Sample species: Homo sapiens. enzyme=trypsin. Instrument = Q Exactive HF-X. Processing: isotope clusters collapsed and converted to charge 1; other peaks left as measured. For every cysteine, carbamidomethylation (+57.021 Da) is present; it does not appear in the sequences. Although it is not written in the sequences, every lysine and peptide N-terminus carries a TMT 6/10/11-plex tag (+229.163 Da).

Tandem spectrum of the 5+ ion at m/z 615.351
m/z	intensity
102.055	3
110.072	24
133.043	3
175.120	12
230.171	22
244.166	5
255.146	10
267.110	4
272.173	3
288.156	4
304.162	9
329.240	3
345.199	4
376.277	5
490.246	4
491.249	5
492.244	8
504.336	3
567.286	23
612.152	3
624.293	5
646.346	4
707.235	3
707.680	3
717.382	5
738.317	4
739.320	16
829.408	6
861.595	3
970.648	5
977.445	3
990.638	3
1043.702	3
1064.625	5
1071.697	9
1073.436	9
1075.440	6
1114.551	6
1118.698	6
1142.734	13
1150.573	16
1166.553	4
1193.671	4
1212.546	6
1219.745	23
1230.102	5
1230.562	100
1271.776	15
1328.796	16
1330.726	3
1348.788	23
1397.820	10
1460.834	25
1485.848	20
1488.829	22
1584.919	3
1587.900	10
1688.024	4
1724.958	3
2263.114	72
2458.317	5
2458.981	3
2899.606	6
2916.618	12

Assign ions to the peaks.
y1 at 376.277; y2 at 504.336; y3 at 861.595; y4 at 990.638; y5 at 1118.698; y6 at 1219.745; y7 at 1348.788; y8 at 1485.848; y9 at 1584.919; b1 at 329.240; b5 at 970.648; b6 at 1071.697; b7 at 1142.734; b8 at 1271.776; b9 at 1328.796; b10 at 1488.829; b11 at 1587.900; b12 at 1724.958; a6 at 1043.702; a10 at 1460.834; imm E at 102.055; imm H at 110.072; imm C(cam) at 133.043; tag ion at 230.171

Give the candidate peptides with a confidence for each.
VLKGNTAEGCVHETQEKQK
Confidence: firm, 99%
Other candidates: -

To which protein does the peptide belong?
Myb-binding protein 1A (MYBBP1A, Q9BQG0), residues 933 to 951.

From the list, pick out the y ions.
y1, y2, y3, y4, y5, y6, y7, y8 and y9.